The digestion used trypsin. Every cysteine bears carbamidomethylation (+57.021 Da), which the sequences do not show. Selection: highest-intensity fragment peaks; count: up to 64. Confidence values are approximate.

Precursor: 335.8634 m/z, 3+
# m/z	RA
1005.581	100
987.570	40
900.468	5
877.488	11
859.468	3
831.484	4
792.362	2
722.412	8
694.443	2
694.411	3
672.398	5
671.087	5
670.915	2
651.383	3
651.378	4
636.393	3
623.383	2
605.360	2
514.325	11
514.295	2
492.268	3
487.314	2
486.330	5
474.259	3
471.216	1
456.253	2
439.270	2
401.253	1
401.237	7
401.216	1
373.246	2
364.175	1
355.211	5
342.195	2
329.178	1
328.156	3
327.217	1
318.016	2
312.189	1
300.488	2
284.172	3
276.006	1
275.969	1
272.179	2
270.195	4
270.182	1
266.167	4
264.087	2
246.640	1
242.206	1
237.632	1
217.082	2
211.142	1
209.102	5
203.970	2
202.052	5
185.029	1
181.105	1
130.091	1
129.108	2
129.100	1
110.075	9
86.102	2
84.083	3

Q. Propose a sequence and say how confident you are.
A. RLMLHAHK
Conf.: 99%
Could also be: none found

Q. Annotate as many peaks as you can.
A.
284.172: y2
355.211: y3
492.268: y4
246.640: y4++
605.360: y5
270.195: b2
401.237: b3
514.325: b4
651.378: b5
722.412: b6
859.468: b7
129.100: y1-H2O
130.091: y1-NH3
266.167: y2-H2O
474.259: y4-H2O
242.206: a2
373.246: a3
486.330: a4
623.383: a5
831.484: a7
1005.581: precursor
84.083: immonium K-NH3

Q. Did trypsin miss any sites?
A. Missed cleavages: 1; C-terminal to R1.

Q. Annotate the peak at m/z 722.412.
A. The peak at m/z 722.412 is the ion b6, which here means the first 6 residues (RLMLHA), charge 1+.

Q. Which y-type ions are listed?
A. y2, y3, y4 and y5.

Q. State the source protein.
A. Uncharacterized RNA pseudouridine synthase HP_0956 (HP_0956, O25610, Helicobacter pylori), residues 217 to 224.